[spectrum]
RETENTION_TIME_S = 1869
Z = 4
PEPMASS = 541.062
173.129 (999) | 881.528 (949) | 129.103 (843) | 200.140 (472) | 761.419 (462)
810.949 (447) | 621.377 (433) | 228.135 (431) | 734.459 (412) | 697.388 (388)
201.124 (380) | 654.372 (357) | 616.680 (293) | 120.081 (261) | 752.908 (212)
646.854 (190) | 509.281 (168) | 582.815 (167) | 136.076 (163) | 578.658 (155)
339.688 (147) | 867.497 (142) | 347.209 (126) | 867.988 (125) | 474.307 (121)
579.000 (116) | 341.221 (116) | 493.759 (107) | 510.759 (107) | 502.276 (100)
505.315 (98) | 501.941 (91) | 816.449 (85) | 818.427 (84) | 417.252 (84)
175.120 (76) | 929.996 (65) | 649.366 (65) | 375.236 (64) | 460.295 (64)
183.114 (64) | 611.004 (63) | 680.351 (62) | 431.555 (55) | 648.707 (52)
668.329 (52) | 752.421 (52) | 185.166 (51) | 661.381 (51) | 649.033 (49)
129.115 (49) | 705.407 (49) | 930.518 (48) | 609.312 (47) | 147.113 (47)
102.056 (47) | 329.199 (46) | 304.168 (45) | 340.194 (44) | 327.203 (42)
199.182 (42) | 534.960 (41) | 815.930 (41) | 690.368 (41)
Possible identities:
1. SLLNIVQTKFPLESRPYR | firm
Mods: none
Share of listed intensity explained: 55%
Bond coverage: 12 of 17
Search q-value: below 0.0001
Protein match: siroheme decarboxylase (DEACI_2422, A0A8S0WP75)
Position in protein: 7-24
Taxon: Acididesulfobacillus acetoxydans
Residues the ladder does not order: S1-L2, L12-E13, S14-Y17
Annotation:
102.06 imm E
120.08 imm F
129.12 imm R
136.08 imm Y
173.13 a2+
175.12 y1+
183.11 b2-H2O+
201.12 b2+
228.14 int(LN)
327.20 int(NIV)
339.69 y5++
341.22 int(LLN)
509.28 y8++
578.66 y14+++
582.82 y9++
616.68 y15+++
621.38 b11++
646.85 y10++
654.37 y16+++
697.39 y11++
752.42 y12-H2O++
752.91 y12-NH3++
761.42 y12++
810.95 y13++
867.50 y14++
Apparently also in the isolation window: AKFLFVLSR/2 at m/z 540.83, with b2+ 200.14, b3+ 347.21, y3+ 375.24, b4+ 460.30, y4+ 474.31, y6+ 734.46, y7+ 881.53

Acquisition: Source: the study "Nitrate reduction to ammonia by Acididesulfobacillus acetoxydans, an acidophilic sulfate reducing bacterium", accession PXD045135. Sample from Acididesulfobacillus acetoxydans. The sample: strain: DSM 29876; material: cells; medium: anoxic basal medium with glycerol and yeast extract; time: mid-exponential phase; treatment: sulfate as electron acceptor (20 mM sulfate). The digestion used trypsin. Data were collected with HCD fragmentation on Orbitrap Exploris 480.